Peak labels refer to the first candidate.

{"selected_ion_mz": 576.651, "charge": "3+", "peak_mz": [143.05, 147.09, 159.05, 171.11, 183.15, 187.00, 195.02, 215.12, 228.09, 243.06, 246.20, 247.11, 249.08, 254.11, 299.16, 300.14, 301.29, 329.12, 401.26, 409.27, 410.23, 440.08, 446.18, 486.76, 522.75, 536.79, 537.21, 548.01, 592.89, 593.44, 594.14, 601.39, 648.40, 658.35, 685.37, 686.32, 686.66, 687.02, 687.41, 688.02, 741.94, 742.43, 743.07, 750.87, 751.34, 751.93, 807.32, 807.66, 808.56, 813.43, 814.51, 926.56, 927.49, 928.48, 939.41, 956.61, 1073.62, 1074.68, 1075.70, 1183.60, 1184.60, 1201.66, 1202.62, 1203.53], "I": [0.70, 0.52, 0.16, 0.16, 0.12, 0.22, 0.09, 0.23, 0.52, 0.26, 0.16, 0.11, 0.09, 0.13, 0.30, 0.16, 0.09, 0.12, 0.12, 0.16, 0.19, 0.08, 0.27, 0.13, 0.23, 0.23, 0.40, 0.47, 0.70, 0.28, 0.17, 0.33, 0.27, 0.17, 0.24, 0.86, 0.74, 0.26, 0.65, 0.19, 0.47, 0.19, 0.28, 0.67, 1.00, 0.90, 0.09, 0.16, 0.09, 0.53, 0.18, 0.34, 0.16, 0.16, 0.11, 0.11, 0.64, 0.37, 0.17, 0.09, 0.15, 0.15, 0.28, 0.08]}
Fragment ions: 147.09 is y1, 228.09 is b3, 246.20 is y2, 329.12 is a4, 409.27 is y3, 522.75 is b10++, 537.21 is y8++, 601.39 is y9++, 658.35 is y10++, 685.37 is y5, 686.32 is y11++, 741.94 is b13++, 751.34 is y12++, 807.66 is y13++, 813.43 is y6, 814.51 is y6 M+1, 926.56 is y7, 927.49 is y7 M+1, 1073.62 is y8, 1074.68 is y8 M+1, 1183.60 is y9-H2O, 1184.60 is y9-NH3, 1201.66 is y9
Rank 1: GGLEGIQFIKFEYVK
Confidence in the match: 0.99
Modified residues: none | Matched intensity: 43% | Backbone bonds with an ion: 12 of 14 | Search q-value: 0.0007

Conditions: The sample was obtained from Arabidopsis thaliana. The study examines how TTL3 and related TTL family members in Arabidopsis control lateral root formation, brassinosteroid response and cell wall properties. For proteomics, TTL3-GFP complexes were immunoprecipitated from seedlings and compared with free GFP controls to identify interacting proteins. Protease for the digest: trypsin. Instrument: Orbitrap Fusion. Fragments were measured at unit resolution, so match them within 0.5 m/z.